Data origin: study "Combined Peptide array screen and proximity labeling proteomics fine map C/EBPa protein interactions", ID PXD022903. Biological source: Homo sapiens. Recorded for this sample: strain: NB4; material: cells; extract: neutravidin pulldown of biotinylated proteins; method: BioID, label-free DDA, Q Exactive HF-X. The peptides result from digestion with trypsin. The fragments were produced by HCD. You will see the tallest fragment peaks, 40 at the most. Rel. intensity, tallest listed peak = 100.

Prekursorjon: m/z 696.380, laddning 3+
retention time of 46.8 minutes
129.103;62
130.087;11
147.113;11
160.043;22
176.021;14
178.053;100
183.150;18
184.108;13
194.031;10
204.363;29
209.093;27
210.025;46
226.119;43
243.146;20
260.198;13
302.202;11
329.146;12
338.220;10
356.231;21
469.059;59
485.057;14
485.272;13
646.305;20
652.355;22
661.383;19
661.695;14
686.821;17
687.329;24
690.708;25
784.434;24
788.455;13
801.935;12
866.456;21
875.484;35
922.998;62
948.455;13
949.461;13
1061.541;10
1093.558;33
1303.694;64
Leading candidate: NKLENGKPLSMSEQTGLLK [0.99]
Chemical formula: C89H155N25O30S
Explained intensity: 51%
From protein: Zinc finger E-box-binding homeobox 2 (ZEB2, O60315)
Protein positions: 371-389
Measured neutral mass: 2086.118 Da
Order not fixed by the main ion series: N1-K2, N5-K7, P8-L9, S10-M11, E13-L17
Assignments: 129.10 is y(1)-H2O; 130.09 is y(1)-NH3; 147.11 is y(1); 226.12 is b(2)-NH3; 243.15 is b(2); 260.20 is y(2); 338.22 is b(3)-H2O; 356.23 is b(3); 485.27 is b(4); 652.36 is y(12)^2; 690.71 is precursor-NH3^3; 784.43 is b(7); 788.46 is y(7); 801.94 is y(15)^2; 866.46 is y(16)^2; 875.48 is y(8); 923.00 is y(17)^2; 1093.56 is y(10); 1303.69 is y(12)